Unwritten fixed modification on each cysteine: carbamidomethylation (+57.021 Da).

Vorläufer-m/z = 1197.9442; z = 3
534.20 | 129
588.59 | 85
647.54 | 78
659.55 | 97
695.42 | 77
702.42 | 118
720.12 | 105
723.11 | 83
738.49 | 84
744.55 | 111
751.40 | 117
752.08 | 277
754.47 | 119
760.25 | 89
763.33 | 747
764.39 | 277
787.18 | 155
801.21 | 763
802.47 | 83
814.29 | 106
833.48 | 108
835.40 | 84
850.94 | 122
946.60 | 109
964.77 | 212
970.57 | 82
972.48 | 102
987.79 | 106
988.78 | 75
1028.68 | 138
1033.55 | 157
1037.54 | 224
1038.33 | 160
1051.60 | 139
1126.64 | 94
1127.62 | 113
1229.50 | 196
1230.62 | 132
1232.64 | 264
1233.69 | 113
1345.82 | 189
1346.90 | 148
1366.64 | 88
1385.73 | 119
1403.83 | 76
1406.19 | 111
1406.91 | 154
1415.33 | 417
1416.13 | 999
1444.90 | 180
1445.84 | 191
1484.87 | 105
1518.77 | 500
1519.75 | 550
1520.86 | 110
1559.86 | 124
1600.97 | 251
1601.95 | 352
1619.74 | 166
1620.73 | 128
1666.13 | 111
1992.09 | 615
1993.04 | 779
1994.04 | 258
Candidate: VVEFPSQGKFIIVGVPGAFTPPCSSQVPGYIANE (confidence 90%)
Monoisotopic mass: 3590.8119 Da
Precursor mass error: -0.3 ppm
Intensity explained: 54%
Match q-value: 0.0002
Observed mass: 3590.811 Da
Fragment matches: y19 iso1 = 1993.04, b15++ = 801.21, y7 = 763.33, y19 = 1992.09, y14 iso1 = 1519.75, y14 = 1518.77, b27++ = 1415.33, y7 iso1 = 764.39, b11 = 1232.64, b15 = 1600.97, b20++ = 1037.54, b13 iso1 = 1445.84, b12 = 1345.82, b13 = 1444.90, y15 = 1619.74, b12 iso1 = 1346.90, b20-H2O++ = 1028.68, y15 iso1 = 1620.73, b11 iso1 = 1233.69, b32++ = 1666.13, b14-NH3 = 1484.87, b9 = 972.48, b13++ = 723.11

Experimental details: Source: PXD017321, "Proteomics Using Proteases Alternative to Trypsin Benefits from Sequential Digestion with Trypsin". In terms of species, the sample is from Schizosaccharomyces pombe OY26. Recorded for this sample: strain: oy26; material: whole cell lysate; extract: in-gel digest with GluC. Digestion: Glu-C. Instrument: LTQ Orbitrap Elite; fragmentation: CID. Low-resolution MS/MS; allow 0.5 m/z on fragment masses.